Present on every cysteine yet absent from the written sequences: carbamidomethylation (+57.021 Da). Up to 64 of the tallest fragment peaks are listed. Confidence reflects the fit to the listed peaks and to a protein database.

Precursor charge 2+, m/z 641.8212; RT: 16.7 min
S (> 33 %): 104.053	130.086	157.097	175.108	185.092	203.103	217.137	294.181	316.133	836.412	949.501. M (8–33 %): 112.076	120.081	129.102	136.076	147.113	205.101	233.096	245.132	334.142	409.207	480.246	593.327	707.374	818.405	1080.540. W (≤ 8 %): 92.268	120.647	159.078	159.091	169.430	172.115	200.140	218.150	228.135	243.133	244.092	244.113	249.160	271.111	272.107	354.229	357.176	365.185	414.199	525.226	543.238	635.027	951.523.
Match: TTMLENLADFK, 0.99
Molecular formula: C56H91N13O19S
Precursor error: +0.3 ppm
Protein match: Hydrogenase/urease maturation factor HypB (hypB, O25560)
Species: Helicobacter pylori
Neutral mass: 1281.628 Da
Annotation:
| m/z | ion |
|---|---|
| 104.05 | imm(M) |
| 120.08 | imm(F) |
| 129.10 | y1-H2O |
| 130.09 | y1-NH3 |
| 147.11 | y1 |
| 175.11 | a2 |
| 185.09 | b2-H2O |
| 200.14 | internal NL-CO |
| 203.10 | b2 |
| 205.10 | internal TM-CO |
| 217.14 | internal ML-CO |
| 228.14 | internal NL |
| 233.10 | internal TM |
| 243.13 | internal LE |
| 244.09 | internal EN |
| 245.13 | internal ML |
| 294.18 | y2 |
| 316.13 | b3-H2O |
| 334.14 | b3 |
| 357.18 | internal LEN |
| 409.21 | y3 |
| 414.20 | internal NLAD |
| 480.25 | y4 |
| 593.33 | y5 |
| 707.37 | y6 |
| 818.41 | y7-H2O |
| 836.41 | y7 |
| 949.50 | y8 |
| 1080.54 | y9 |

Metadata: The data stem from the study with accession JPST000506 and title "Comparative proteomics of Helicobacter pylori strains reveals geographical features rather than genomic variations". The sample: organism: Helicobacter pylori. Cleaved with trypsin.